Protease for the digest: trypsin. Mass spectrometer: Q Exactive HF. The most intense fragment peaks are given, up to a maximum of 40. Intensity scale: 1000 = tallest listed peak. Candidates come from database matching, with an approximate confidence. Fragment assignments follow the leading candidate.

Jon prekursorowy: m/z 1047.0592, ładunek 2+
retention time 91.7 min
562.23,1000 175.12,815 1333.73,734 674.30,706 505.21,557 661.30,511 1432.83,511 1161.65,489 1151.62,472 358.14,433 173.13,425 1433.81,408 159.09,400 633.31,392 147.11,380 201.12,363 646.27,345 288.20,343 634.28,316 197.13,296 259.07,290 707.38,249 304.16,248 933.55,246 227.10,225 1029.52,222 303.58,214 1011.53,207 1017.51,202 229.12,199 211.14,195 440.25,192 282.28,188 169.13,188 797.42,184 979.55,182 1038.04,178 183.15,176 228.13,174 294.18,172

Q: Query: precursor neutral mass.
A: 2092.104 Da [(m/z − 1.00728) × 2].

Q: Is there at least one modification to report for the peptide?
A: Yes. Modification(s): cyclisation to pyroglutamate on the N-terminus and oxidation on M2.

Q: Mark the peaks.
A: 175.12 y1+ +R | 707.38 y6+ | 933.55 y8+ +LL | 1161.65 y10+ +ID | 1333.73 y12+ +TA | 1432.83 y13+ +V | 259.07 b2+ +(-17.03)-QM(+15.99) | 358.14 b3+ +V | 505.21 b4+ +F | 562.23 b5+ +G | 661.30 b6+ +V | 797.42 b8-CH4SO+ | 1038.04 precursor-H2O++ | 173.13 VT-CO internal | 201.12 VT internal | 228.13 LN internal | 229.12 ID internal | 304.16 VFG internal

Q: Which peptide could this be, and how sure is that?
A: (-17.03)-QM(+15.99)VFGVVTAIDLLNFVATR - 0.99

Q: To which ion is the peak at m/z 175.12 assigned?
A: The peak at m/z 175.12 is assigned to y1+, which represents the last residue (R), charge 1+.

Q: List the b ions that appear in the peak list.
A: b2, b3, b4, b5 and b6.